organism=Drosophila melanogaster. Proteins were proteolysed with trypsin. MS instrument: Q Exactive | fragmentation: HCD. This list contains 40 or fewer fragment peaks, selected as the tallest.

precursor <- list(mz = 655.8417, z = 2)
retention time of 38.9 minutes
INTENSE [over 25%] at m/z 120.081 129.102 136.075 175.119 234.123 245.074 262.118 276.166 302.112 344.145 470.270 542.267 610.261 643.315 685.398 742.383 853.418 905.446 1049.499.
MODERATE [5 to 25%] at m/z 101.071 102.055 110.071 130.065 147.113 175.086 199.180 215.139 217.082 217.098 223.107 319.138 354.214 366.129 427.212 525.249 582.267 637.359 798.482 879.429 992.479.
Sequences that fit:
1) YSDFLSKPTPR [near certain, 99%]
Calculated monoisotopic mass: 1309.6667 Da; Precursor mass error: +1.7 ppm; Matched intensity: 25%; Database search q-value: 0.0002; Protein match: Small ribosomal subunit protein uS5 (RpS2, P31009); Residues: 252-262; Taxon: Drosophila melanogaster; Observed mass: 1309.669 Da
Peak assignments: 175.119 -> y1 +R, 470.270 -> y4 +PTP, 685.398 -> y6 +SK, 798.482 -> y7 +L, 366.129 -> b3 +YSD, 223.107 -> a2, 120.081 -> Imm-F, 136.075 -> Imm-Y